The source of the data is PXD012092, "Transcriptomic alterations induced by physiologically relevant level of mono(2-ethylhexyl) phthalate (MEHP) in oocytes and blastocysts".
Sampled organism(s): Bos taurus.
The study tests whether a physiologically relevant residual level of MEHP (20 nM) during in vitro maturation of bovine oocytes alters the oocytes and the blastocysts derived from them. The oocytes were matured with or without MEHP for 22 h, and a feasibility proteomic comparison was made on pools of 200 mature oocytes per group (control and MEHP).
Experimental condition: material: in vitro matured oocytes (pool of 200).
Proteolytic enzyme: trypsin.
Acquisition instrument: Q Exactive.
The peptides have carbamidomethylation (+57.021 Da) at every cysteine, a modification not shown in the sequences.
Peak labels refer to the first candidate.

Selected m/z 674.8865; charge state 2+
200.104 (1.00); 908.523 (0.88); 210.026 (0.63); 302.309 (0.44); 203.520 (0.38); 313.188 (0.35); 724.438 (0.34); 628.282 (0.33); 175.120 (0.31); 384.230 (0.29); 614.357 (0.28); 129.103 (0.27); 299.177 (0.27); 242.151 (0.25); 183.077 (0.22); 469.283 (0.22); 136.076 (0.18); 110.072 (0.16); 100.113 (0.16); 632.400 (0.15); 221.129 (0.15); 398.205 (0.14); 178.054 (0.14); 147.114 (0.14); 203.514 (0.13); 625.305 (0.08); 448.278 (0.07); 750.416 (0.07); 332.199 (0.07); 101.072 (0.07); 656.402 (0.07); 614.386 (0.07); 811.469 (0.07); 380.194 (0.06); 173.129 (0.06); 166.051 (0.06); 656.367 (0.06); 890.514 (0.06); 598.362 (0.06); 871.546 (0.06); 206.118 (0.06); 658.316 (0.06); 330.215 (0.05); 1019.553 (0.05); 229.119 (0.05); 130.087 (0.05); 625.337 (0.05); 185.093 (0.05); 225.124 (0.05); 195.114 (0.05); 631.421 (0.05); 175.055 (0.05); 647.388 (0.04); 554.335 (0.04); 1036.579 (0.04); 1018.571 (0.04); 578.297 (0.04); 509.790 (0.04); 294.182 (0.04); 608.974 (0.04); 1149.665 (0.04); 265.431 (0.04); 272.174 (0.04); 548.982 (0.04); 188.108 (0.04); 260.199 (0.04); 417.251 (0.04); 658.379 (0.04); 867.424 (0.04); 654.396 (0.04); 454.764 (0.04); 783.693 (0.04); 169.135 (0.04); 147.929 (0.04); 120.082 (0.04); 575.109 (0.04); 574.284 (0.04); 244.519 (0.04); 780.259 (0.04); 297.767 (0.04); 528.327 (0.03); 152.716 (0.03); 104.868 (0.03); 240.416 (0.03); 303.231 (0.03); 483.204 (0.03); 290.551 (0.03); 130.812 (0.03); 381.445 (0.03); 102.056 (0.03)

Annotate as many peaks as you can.
y1 +K at 147.11; y7 at 724.44; y8 +S at 811.47; y9 +P at 908.52; y9++ at 454.76; y10 +Q at 1036.58; y11 +L at 1149.67; b2 +AQ at 200.10; b3 +L at 313.19; b6 +QPS at 625.34; y1-H2O at 129.10; y1-NH3 at 130.09; y9-H2O at 890.51; y10-H2O at 1018.57; y10-NH3 at 1019.55; y10-H2O++ at 509.79; b2-NH3 at 183.08; internal PSPPAQ at 578.30; imm(Q) at 101.07

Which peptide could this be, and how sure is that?
1) AQLQPSPPAQLAK - firm, 99%